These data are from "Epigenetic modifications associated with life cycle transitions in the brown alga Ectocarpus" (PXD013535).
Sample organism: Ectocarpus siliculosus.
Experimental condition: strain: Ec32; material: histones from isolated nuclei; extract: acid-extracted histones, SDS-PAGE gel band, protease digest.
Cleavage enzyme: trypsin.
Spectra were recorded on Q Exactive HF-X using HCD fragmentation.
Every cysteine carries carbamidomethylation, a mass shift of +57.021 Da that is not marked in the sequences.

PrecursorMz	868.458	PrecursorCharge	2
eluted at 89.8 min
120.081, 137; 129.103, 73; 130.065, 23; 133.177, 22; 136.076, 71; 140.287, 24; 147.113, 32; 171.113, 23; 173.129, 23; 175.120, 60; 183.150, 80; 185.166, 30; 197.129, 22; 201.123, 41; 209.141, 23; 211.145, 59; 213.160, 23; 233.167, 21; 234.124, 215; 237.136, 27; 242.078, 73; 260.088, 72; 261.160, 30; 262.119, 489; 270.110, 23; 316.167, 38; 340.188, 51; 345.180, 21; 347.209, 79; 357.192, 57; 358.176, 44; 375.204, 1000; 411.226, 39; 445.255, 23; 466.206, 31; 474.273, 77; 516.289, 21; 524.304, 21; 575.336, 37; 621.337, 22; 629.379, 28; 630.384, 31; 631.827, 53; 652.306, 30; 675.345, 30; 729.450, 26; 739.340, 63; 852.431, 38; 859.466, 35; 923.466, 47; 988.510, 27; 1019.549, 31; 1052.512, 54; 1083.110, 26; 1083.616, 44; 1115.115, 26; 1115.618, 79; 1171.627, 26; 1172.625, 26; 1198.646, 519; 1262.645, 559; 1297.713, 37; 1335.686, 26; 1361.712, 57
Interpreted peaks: imm(F) at 120.08 | LS-28 internal at 173.13 | y1 at 175.12 | PL-28 internal at 183.15 | LV-28 internal at 185.17 | VP internal at 197.13 | LS internal at 201.12 | PL internal at 211.15 | LV internal at 213.16 | FL-28 internal at 233.17 | a2 at 234.12 | FL internal at 261.16 | b2 at 262.12 | PLE internal at 340.19 | a3 at 347.21 | b3-18 at 357.19 | b3-17 at 358.18 | b3 at 375.20 | PLEA internal at 411.23 | y4 at 466.21 | b4 at 474.27 | y12^2 at 631.83 | y6 at 652.31 | y7-64 at 675.35 | y7 at 739.34 | y8 at 852.43 | parent-18^2 at 859.47 | y9 at 923.47 | y10-64 at 988.51 | y10 at 1052.51 | b11 at 1171.63 | b11 M+1 at 1172.63 | y12-64 at 1198.65 | y12 at 1262.65 | y13-64 at 1297.71 | y13 at 1361.71
Candidate peptides:
1. NFLVPLEALSSVSGM(ox)R (99%)
Mods: oxidation on M15 | Elemental formula: C76H126N20O24S | Bond coverage: 11 of 15 | From protein: Endonuclease (Esi_0020_0074, D8LHV3) | Measured neutral mass: 1734.901 Da
Likely also present: GSDLPLEEM(ox)SALLEKELVIAGAAAR [z=3] - b3 at 260.09 | y5 at 445.26 | y6 at 516.29 | y7 at 629.38